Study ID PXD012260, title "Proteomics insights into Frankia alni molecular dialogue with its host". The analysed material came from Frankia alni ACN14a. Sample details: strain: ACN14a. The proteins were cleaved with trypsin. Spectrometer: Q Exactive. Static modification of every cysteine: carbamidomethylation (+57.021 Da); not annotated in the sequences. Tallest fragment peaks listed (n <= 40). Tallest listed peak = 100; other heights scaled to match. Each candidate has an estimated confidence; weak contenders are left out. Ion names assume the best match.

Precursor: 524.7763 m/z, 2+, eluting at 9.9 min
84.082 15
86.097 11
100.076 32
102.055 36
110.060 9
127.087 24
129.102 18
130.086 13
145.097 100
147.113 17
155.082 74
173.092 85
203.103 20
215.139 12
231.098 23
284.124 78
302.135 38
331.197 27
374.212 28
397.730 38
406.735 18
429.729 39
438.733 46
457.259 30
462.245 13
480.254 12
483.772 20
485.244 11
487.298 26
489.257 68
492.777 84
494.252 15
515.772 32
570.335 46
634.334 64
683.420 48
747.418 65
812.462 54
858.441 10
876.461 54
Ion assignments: 147.113 is y1, 331.197 is y3, 487.298 is y4, 634.334 is y5, 747.418 is y6, 374.212 is y6^2, 876.461 is y7, 438.733 is y7^2, 489.257 is y8^2, 173.092 is b2, 302.135 is b3, 129.102 is y1-H2O, 130.086 is y1-NH3, 570.335 is y5-CH4SO, 683.420 is y6-CH4SO, 812.462 is y7-CH4SO, 406.735 is y7-CH4SO^2, 429.729 is y7-H2O^2, 457.259 is y8-CH4SO^2, 480.254 is y8-H2O^2, 155.082 is b2-H2O, 284.124 is b3-H2O, 145.097 is a2, 492.777 is p-CH4SO^2, 515.772 is p-H2O^2, 203.103 is int(TE-CO), 231.098 is int(TE), 84.082 is imm K-NH3, 86.097 is imm L/I, 102.055 is imm E
Candidate peptides:
* ATEIM(ox)RPSK [99%]
Modified residues: oxidation on M5 | Monoisotopic mass: 1047.5383 Da | Share of listed intensity explained: 87% | Bond coverage: 7 of 8 | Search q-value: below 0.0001 | Organism: Frankia alni | Residues whose order the peaks leave open: P7-S8